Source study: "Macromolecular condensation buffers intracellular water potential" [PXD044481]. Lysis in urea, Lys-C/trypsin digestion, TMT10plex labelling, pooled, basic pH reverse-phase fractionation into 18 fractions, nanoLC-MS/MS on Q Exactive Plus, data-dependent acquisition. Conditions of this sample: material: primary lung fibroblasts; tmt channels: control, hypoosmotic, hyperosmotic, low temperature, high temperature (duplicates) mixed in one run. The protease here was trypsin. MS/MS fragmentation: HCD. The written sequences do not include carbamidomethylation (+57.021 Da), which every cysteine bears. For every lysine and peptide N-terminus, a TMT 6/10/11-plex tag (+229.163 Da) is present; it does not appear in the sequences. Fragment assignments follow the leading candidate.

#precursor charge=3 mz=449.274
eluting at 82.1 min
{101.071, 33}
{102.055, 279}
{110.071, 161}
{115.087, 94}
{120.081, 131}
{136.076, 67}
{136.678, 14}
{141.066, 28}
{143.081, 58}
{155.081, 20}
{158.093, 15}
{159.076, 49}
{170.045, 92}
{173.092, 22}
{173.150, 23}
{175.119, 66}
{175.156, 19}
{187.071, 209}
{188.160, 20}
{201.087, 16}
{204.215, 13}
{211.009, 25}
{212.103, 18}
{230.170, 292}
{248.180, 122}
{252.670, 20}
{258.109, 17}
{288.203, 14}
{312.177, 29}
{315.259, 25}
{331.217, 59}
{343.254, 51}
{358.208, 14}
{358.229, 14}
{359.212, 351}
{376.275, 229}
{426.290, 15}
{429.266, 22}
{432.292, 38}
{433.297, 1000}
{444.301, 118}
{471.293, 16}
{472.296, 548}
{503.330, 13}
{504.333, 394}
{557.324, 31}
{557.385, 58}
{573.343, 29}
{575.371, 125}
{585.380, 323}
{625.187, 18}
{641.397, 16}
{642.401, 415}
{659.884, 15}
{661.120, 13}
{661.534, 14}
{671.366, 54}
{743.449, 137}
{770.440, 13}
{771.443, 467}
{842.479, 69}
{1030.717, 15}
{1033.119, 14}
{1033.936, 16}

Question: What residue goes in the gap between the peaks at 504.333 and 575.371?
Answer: Taking the difference yields 71.038, in agreement with alanine (A), residue mass 71.037.

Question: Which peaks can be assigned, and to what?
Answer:
- imm(E), 102.055
- int AA-28, 115.087
- int AA, 143.081
- int GE-28, 159.076
- int EA-28, 173.092
- int GE, 187.071
- int EA, 201.087
- intact tag, 230.170
- y_3(2+), 252.670
- int GEA, 258.109
- a_1, 331.217
- b_1, 359.212
- y_1, 376.275
- y_2, 433.297
- a_2, 444.301
- b_2, 472.296
- y_3, 504.333
- a_3, 557.385
- y_4, 575.371
- b_3, 585.380
- b_4, 642.401
- a_5, 743.449
- b_5, 771.443
- b_6, 842.479

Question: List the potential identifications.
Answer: ELIGEAAGK
Confidence: 0.99

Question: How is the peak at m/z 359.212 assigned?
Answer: You are looking at b_1 at m/z 359.212, which corresponds to the first residue (E), charge 1+.